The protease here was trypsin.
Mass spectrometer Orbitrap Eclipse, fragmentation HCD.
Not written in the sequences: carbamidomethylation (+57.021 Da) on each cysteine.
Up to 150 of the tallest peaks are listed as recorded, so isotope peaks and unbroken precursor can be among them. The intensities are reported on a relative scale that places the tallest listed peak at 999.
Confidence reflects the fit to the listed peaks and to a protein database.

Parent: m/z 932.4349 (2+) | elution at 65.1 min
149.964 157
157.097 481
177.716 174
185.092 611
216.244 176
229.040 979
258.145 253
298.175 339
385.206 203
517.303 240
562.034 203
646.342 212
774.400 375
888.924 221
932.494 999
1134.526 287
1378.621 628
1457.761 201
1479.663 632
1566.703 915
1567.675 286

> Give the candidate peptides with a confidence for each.
SPISTDECSIQELEQK (99%)

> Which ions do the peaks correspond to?
517.303 [y4]; 646.342 [y5]; 774.400 [y6]; 1134.526 [y9]; 1378.621 [y11]; 1479.663 [y12]; 1566.703 [y13]; 888.924 [y15^2+]; 185.092 [b2]; 298.175 [b3]; 385.206 [b4]; 258.145 [y2-NH3]; 157.097 [a2]

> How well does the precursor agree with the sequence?
Using the theoretical m/z of 932.4357, one obtains an error of -0.8 ppm.